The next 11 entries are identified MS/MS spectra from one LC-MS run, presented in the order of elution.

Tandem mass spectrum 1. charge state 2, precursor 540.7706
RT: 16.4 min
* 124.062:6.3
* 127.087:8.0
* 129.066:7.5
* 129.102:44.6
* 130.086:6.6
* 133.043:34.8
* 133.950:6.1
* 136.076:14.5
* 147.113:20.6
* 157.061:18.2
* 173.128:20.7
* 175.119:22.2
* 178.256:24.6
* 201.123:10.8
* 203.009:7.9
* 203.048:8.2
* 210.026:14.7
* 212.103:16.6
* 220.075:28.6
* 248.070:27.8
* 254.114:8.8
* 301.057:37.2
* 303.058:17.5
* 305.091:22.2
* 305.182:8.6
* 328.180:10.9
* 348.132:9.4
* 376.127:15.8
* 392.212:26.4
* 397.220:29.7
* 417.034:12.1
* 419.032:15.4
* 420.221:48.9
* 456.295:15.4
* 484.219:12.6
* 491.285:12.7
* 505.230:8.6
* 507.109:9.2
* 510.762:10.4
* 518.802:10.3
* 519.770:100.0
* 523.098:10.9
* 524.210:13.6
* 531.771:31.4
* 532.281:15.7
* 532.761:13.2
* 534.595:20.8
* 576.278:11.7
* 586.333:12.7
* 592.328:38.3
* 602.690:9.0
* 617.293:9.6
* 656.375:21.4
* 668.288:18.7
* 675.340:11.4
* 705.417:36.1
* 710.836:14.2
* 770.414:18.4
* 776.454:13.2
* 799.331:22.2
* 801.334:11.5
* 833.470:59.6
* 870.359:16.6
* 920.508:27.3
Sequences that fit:
* C[Carbamidomethyl]SGALTVSSAK 0.99
Explained peaks: y1-H2O 129.10, y1-NH3 130.09, a1 133.04, y1 147.11, y2-NH3 201.12, a2 220.08, b2 248.07, b3 305.09, y3 305.18, a4 348.13, b4 376.13, y4 392.21, y5 491.29, p-H2O^2+ 531.77, y6 592.33, y7 705.42, y8 776.45, y9 833.47, y10 920.51

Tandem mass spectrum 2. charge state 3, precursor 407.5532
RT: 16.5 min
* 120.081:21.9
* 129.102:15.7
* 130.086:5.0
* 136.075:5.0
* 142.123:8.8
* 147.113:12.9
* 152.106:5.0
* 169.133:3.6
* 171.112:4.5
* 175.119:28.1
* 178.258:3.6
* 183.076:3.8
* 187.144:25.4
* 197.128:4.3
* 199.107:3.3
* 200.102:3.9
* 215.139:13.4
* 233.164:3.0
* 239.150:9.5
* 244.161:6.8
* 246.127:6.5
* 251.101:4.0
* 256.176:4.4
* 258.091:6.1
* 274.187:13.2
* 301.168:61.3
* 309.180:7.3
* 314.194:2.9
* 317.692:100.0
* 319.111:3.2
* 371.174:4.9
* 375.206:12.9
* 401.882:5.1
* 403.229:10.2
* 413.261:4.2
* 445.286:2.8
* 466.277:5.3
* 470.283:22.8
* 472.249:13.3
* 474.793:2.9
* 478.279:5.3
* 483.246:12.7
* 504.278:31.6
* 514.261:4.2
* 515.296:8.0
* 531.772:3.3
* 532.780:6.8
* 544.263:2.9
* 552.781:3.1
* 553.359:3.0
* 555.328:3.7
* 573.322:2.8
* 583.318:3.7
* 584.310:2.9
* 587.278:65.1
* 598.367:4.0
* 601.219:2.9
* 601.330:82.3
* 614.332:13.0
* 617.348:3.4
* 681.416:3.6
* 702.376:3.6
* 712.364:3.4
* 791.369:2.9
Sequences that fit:
* VRTDDFGVRR 0.99
Explained peaks: b2-NH3^2+ 120.08, y1 175.12, b2-NH3 239.15, y4^2+ 244.16, b2 256.18, y5-NH3^2+ 309.18, y2-NH3 314.19, y5^2+ 317.69, y6^2+ 375.21, p-NH3^3+ 401.88, y3-NH3 413.26, y4-NH3 470.28, b4 472.25, y8^2+ 483.25, y9-NH3^2+ 552.78, b5 587.28, y5-NH3 617.35, b7 791.37

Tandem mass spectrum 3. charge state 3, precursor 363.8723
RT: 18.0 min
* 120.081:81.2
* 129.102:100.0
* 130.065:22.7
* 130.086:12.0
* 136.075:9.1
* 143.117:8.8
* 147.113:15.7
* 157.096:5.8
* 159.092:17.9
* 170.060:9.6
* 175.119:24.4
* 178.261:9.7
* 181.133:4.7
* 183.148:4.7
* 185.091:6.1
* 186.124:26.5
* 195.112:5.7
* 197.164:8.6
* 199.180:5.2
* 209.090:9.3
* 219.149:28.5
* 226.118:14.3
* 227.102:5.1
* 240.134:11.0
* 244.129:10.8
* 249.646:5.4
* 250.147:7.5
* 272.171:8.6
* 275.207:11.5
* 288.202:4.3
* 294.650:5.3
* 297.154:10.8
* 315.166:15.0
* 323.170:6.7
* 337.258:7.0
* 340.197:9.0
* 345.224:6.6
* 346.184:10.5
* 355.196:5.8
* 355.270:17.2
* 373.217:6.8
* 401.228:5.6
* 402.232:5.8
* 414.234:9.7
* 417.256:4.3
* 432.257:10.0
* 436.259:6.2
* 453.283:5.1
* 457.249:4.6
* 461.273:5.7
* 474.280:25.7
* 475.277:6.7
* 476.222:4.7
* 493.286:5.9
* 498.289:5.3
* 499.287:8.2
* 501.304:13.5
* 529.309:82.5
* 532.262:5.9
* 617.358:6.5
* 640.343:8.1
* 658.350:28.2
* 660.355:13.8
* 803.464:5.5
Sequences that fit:
* FVGKEPSGLR 0.99
Explained peaks: imm. F 120.08, y1 175.12, a2 219.15, y2 288.20, int GKE-H2O 297.15, int GKE 315.17, y3 345.22, int KEP 355.20, int VGKE 414.23, b4 432.26, y5 529.31, b6-H2O 640.34, b6 658.35

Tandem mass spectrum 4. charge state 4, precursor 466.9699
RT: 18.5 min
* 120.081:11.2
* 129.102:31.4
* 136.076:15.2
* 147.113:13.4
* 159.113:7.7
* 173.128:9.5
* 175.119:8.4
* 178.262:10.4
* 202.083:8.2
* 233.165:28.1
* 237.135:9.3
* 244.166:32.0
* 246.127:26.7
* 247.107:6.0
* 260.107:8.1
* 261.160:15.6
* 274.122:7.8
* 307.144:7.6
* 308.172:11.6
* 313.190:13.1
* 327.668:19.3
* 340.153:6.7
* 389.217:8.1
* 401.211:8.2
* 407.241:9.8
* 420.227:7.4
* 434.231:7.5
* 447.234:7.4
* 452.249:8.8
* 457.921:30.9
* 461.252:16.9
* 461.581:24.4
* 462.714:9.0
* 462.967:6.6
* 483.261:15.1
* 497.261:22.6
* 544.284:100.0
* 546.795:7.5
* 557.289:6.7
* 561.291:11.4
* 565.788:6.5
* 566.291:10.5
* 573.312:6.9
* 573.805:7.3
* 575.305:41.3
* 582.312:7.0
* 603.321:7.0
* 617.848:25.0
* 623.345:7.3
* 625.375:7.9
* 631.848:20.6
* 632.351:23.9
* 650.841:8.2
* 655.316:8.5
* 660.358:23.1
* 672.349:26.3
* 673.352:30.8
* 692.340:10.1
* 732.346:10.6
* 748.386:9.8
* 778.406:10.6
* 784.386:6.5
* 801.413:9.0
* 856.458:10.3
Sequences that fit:
* KYC[Carbamidomethyl]QRPC[Carbamidomethyl]DSLHLC[Carbamidomethyl]K 0.90
Explained peaks: y1-H2O 129.10, imm. Y 136.08, y1 147.11, b5^3+ 246.13, y2 307.14, y3 420.23, p-NH3^4+ 462.71, p-NH3^4+ iso1 462.97, y4 557.29

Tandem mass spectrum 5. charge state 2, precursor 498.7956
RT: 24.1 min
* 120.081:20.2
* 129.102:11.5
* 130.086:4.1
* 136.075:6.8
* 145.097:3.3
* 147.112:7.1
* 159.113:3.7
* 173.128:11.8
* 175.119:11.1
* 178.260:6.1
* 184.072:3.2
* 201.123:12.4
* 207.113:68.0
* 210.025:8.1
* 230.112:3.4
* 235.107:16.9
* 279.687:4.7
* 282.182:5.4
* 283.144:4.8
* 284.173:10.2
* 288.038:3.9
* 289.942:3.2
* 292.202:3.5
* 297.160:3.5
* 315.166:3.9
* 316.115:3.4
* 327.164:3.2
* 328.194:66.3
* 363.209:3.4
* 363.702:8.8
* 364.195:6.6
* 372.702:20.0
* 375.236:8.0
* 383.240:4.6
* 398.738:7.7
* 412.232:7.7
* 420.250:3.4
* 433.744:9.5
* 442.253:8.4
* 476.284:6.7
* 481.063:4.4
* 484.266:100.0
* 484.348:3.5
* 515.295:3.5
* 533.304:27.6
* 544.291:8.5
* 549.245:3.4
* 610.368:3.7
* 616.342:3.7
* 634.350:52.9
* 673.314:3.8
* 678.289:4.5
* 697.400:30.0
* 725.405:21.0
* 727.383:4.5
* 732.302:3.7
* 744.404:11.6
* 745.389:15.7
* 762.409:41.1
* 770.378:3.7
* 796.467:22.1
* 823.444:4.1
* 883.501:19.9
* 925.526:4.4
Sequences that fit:
* LSVSQVVHK 0.99
Explained peaks: y1-H2O 129.10, y1-NH3 130.09, y1 147.11, a2 173.13, b2 201.12, b3-H2O 282.18, y2 284.17, y3 383.24, y7^2+ 398.74, y8-NH3^2+ 433.74, y8^2+ 442.25, y5 610.37, y6 697.40, y7 796.47, y8 883.50

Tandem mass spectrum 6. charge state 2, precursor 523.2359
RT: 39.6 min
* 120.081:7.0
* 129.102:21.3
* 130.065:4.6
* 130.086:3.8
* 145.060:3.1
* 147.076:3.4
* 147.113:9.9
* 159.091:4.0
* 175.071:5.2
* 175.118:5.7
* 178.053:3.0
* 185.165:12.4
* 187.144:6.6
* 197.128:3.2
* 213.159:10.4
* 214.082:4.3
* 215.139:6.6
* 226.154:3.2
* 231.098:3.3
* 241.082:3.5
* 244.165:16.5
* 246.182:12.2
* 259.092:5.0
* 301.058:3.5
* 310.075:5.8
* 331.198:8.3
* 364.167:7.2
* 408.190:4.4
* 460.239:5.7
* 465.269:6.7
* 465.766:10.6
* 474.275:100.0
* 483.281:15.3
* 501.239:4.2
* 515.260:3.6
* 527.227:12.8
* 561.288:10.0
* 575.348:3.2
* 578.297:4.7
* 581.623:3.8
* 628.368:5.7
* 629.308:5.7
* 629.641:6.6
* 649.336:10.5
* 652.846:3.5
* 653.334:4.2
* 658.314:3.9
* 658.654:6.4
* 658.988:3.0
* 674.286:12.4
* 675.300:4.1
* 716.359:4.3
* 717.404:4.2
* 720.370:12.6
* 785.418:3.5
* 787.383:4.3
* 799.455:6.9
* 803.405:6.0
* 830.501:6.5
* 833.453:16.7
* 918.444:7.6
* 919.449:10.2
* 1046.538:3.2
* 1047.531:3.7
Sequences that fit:
* EEIFYC[Carbamidomethyl]GK 0.90
Explained peaks: imm. F 120.08, y1-H2O 129.10, y1-NH3 130.09, y1 147.11, a2 231.10, b2-H2O 241.08, b2 259.09, y3 364.17, b4-H2O 501.24, y4 527.23, y6 787.38
Probably mixed in: VLLAAAVC[Carbamidomethyl]TK, 2+, precursor 523.30. Ions: b2 213.16, y3 408.19, y5 578.30, y6 649.34, y7 720.37, y8 833.45

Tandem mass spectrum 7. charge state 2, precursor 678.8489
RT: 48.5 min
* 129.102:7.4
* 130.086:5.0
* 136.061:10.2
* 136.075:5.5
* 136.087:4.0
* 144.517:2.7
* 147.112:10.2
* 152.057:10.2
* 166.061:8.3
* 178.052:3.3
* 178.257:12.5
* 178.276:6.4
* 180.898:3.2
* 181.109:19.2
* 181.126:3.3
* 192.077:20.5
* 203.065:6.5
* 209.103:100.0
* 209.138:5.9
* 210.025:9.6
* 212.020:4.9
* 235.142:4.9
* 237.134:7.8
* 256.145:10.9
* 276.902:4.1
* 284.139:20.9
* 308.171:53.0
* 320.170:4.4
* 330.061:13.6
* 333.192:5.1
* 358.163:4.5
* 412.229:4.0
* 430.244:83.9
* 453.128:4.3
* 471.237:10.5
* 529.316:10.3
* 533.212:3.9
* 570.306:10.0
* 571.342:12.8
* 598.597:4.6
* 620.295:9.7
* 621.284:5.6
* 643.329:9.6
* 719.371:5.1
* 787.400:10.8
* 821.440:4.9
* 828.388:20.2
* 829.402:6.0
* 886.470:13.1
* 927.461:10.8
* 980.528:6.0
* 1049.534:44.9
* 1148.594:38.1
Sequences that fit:
* AHVYVEEVPWK 0.99
Explained peaks: y1-H2O 129.10, y1-NH3 130.09, imm. Y 136.08, y1 147.11, a2 181.11, b2 209.10, int HV-CO 209.14, int HV 237.13, int PW-CO 256.15, int PW 284.14, b3 308.17, y2 333.19, int VEE 358.16, y3 430.24, b4 471.24, y4 529.32, b5 570.31, y10^2+ 643.33, y6 787.40, b7 828.39, y7 886.47, b8 927.46, y8 1049.53, y9 1148.59

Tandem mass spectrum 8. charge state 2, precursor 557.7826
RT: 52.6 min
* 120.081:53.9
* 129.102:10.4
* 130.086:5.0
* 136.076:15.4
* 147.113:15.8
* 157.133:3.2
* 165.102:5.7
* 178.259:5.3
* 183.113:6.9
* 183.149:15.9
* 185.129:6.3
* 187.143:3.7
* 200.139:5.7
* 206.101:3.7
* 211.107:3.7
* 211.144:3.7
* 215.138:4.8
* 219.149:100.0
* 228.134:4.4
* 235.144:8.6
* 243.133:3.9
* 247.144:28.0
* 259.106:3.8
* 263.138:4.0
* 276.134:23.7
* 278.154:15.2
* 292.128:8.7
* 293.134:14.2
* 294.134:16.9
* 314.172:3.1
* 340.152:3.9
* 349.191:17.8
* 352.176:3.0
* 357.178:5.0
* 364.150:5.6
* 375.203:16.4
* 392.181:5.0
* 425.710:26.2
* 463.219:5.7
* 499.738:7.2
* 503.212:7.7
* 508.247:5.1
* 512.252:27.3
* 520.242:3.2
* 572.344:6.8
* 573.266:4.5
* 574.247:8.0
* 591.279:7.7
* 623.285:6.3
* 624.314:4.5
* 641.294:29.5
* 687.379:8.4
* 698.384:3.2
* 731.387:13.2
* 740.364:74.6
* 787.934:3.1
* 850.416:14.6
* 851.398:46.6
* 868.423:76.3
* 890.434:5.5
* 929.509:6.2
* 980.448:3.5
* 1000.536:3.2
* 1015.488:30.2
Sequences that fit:
* VFQVEYAMK 0.99
Explained peaks: imm. F 120.08, y1-H2O 129.10, y1-NH3 130.09, imm. Y 136.08, y1 147.11, int QV-CO 200.14, a2 219.15, int QV 228.13, b2 247.14, int FQ 276.13, y2 278.15, y3 349.19, int QVE 357.18, int EYA 364.15, b3 375.20, int VEY 392.18, y7-H2O^2+ 425.71, int VEYA 463.22, y8-NH3^2+ 499.74, y8^2+ 508.25, y4 512.25, int QVEY 520.24, y5-H2O 623.29, y5 641.29, y6 740.36, y7-H2O 850.42, y7-NH3 851.40, y7 868.42, y8 1015.49

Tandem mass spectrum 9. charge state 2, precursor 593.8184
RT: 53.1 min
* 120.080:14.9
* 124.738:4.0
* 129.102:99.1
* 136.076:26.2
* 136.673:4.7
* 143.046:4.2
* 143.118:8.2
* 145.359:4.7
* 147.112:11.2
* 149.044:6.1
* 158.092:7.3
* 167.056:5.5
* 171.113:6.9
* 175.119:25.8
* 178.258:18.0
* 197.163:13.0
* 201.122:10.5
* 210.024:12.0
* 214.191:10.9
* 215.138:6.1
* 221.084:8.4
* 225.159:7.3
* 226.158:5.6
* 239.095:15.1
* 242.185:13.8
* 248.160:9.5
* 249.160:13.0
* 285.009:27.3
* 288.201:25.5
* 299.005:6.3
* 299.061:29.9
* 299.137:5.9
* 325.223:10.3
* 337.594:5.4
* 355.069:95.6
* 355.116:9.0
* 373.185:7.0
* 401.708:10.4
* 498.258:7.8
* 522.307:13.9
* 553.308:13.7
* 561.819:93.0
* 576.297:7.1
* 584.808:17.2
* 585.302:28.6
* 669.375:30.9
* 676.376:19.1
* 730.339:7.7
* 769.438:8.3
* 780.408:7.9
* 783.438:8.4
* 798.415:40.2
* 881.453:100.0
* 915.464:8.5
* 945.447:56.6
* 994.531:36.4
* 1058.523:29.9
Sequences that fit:
* KIM[Oxidation]EFFSLR 0.99
Explained peaks: imm. F 120.08, y1-NH3 158.09, y1 175.12, a2 214.19, b2-NH3 225.16, b2 242.19, y2 288.20, b3-CH4SO 325.22, b8-NH3^2+ 498.26, y4 522.31, p-CH4SO^2+ 561.82, p-H2O^2+ 584.81, p-NH3^2+ 585.30, y5 669.38, y6-H2O 780.41, y6 798.42, y7-CH4SO 881.45, y7 945.45, y8-CH4SO 994.53, y8 1058.52

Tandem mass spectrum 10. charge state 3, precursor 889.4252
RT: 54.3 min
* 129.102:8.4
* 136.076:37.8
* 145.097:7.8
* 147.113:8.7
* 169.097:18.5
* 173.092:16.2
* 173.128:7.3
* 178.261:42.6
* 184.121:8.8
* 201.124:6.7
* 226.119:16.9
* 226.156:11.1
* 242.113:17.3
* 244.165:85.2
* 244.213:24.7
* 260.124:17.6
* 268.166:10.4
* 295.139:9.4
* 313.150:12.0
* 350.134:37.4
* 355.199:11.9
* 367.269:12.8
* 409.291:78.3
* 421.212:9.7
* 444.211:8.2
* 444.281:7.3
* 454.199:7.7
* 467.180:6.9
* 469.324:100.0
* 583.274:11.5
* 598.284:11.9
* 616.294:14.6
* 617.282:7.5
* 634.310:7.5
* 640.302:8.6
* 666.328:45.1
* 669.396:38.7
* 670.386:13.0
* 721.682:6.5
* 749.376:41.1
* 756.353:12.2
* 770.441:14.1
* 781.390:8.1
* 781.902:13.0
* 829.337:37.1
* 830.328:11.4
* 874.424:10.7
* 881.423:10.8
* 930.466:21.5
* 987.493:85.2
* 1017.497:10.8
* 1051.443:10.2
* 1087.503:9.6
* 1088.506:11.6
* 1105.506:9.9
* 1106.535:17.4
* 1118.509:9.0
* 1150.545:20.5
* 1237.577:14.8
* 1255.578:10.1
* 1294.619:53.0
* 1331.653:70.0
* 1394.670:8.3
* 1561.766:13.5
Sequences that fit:
* TASISSSPSEGTPAVGSYGC[Carbamidomethyl]TPQSLPK 0.99
Explained peaks: y1-H2O 129.10, imm. Y 136.08, a2 145.10, y1 147.11, b2 173.09, y2-H2O 226.16, b3-H2O 242.11, y2 244.17, b3 260.12, int PAV 268.17, int PQS-H2O 295.14, int PQS 313.15, b4-H2O 355.20, y4 444.28, b7-H2O 616.29, b7 634.31, y6 669.40, y7 770.44, y15^2+ 781.39, y8 930.47, y9 987.49, b12-H2O 1087.50, b12-H2O iso1 1088.51, b12 1105.51, y10 1150.55, y11 1237.58, b14-H2O 1255.58, y12 1294.62, y15 1561.77

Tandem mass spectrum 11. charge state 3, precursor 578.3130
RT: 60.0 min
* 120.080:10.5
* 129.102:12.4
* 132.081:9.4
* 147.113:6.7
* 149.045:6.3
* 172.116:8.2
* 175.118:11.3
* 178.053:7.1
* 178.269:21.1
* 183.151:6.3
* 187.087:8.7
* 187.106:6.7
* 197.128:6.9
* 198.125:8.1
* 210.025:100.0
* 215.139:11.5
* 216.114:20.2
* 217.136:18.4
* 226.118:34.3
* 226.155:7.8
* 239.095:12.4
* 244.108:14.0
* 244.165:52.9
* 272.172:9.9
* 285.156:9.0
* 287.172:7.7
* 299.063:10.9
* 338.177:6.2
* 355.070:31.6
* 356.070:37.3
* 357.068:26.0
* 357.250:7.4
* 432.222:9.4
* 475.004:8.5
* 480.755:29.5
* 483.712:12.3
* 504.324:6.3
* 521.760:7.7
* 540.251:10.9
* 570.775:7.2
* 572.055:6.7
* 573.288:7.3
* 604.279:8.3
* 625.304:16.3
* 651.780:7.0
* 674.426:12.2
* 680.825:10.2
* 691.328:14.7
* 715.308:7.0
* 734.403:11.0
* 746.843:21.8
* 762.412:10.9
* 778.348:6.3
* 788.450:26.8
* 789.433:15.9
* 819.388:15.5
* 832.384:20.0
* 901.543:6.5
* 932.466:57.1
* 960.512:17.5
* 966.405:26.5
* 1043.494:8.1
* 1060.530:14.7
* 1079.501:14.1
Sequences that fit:
* VC[Carbamidomethyl]KTDVEINGLFIPK 0.90
Explained peaks: imm. F 120.08, y1-H2O 129.10, y1 147.11, y2-H2O 226.16, y2 244.17, y3 357.25, y4 504.32, b5 604.28, y6 674.43, b7 832.38, y8 901.54

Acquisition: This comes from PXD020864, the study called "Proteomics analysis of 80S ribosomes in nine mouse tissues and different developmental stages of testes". Origin (species): Mus musculus. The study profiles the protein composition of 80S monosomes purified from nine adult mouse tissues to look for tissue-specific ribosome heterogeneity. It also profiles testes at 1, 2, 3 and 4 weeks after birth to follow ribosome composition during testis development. Conditions of this sample: material: liver; time: adult; extract: 80S ribosome (monosome) proteins. Peptides were generated by digestion with trypsin. MS/MS on Orbitrap Fusion Lumos, fragmentation by HCD.